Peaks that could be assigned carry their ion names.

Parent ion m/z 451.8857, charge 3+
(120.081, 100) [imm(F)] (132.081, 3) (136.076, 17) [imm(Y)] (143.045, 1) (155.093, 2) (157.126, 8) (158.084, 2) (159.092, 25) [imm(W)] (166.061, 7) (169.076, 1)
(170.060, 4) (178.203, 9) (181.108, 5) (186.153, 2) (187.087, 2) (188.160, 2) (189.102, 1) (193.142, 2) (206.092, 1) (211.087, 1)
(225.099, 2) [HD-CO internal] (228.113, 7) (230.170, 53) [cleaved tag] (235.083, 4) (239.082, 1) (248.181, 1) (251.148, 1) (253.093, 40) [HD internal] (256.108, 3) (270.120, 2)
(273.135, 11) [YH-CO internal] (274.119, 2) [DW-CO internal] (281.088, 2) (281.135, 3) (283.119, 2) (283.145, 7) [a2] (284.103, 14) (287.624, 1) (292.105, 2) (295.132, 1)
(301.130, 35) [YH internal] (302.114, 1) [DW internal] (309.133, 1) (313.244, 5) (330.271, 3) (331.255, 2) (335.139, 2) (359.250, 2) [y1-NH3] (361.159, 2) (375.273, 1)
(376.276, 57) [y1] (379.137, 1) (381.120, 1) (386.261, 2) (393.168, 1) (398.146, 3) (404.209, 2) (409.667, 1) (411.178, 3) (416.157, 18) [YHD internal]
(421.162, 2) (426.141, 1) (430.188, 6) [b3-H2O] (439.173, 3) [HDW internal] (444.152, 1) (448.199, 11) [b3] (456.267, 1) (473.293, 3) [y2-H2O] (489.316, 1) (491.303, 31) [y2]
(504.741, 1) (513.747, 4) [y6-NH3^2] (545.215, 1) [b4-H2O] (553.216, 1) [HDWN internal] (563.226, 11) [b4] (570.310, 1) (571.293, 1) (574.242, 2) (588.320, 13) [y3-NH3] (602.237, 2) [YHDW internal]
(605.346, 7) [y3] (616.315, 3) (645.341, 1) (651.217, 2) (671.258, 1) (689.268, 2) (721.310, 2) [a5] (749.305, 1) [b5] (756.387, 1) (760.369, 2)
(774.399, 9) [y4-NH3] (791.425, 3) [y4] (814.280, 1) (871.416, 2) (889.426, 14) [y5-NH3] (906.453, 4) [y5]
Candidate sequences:
1) FYHDWNDK[TMT6plex] (0.99)
PTMs: a TMT 6/10/11-plex tag on K8 | Mass error: +0.0 ppm | Intensity explained: 76% | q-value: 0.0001 | From protein: Obg-like ATPase 1 (Ola1, Q9CZ30) | Position in protein: 202-209 | Taxon: Mus musculus | Order not fixed by the main ion series: F1-H3

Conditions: The sample was obtained from Mus musculus. Recorded for this sample: run type: fraction series; material: liver; genotype: Hlcs floxed; time: 24 h fasted; tmt mix: eGFP-injected control and iCre-injected Hlcs liver knockout; fraction: 15. Protease: trypsin. Instrument: Orbitrap Fusion Lumos (fragmentation by HCD).